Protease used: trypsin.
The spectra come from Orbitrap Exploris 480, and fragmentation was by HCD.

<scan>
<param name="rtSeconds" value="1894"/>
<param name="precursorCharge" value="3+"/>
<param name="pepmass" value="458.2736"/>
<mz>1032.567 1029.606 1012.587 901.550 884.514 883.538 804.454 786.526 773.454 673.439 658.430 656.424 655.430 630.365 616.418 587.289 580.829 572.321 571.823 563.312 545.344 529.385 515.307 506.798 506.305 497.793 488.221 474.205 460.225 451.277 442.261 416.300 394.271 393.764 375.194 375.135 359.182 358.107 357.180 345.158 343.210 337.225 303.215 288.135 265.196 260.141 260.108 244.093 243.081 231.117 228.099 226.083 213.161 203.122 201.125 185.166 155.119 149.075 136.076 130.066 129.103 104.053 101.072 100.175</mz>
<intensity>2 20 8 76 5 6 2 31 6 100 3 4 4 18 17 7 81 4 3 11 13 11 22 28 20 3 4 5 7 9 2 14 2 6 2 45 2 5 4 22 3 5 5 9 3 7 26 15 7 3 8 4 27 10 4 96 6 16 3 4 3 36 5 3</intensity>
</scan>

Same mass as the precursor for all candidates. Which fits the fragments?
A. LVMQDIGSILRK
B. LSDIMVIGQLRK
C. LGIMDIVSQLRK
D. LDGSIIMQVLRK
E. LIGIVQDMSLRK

Choose A, LVMQDIGSILRK.

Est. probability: 99%
Fragment assignments: 303.215 y2, 416.300 y3, 529.385 y4, 265.196 y4++, 616.418 y5, 673.439 y6, 337.225 y6++, 786.526 y7, 393.764 y7++, 901.550 y8, 451.277 y8++, 1029.606 y9, 515.307 y9++, 580.829 y10++, 630.365 y11++, 213.161 b2, 587.289 b5, 129.103 y1-H2O, 655.430 y6-H2O, 883.538 y8-H2O, 1012.587 y9-NH3, 506.305 y9-H2O++, 506.798 y9-NH3++, 571.823 y10-H2O++, 572.321 y10-NH3++, 185.166 a2, 201.125 SI internal, 203.122 VM-CO internal, 231.117 VM internal, 244.093 QD internal, 260.108 MQ internal, 357.180 QDI internal, 375.135 MQD internal, 474.205 VMQD internal, 488.221 MQDI internal, 101.072 immonium Q, 104.053 immonium M